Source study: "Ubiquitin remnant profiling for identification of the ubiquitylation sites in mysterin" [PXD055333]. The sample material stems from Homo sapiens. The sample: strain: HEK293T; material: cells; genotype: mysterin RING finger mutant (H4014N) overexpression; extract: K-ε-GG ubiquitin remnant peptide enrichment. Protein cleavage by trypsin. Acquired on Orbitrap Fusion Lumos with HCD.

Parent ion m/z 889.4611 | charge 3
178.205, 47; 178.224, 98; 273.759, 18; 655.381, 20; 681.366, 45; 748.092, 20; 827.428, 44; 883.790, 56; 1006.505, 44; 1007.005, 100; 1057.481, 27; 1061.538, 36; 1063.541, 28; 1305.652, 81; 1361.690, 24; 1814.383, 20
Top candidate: KPTSQIPETK[GG]HPFSFPLENQAR
Match probability: 60%
Observed mass: 2665.361 Da
Peak labels: b6 655.381, b11^2+ 681.366, y7 827.428, parent-NH3^3+ 883.790, y16^2+ 1006.505, y16^2+ isotope 1007.005, y9 1061.538, y11 1305.652